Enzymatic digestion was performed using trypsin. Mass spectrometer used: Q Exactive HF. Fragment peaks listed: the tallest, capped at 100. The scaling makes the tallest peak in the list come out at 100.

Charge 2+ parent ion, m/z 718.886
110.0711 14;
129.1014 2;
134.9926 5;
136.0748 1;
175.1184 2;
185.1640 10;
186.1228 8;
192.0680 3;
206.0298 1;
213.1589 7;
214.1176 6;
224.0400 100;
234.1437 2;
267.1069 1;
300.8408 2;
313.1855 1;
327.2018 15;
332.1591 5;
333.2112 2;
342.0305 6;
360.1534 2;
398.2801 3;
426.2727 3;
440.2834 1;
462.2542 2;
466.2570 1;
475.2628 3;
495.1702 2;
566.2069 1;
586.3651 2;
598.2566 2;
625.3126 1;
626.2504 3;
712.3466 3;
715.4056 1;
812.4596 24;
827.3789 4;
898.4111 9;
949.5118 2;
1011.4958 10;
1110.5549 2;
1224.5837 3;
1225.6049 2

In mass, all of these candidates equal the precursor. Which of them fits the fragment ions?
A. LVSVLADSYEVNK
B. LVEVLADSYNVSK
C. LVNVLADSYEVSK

Candidate C: LVNVLADSYEVSK. How many b and y ions does each candidate match? 1 for A, 3 for B and 12 for C.

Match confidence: 99%
Labelled peaks:
234.1437 → y2+
333.2112 → y3+
462.2542 → y4+
625.3126 → y5+
712.3466 → y6+
827.3789 → y7+
898.4111 → y8+
1011.4958 → y9+
1110.5549 → y10+
213.1589 → b2+
327.2018 → b3+
426.2727 → b4+
129.1014 → y1-H2O+
185.1640 → a2+
313.1855 → int VNV
495.1702 → int DSYE
136.0748 → Imm-Y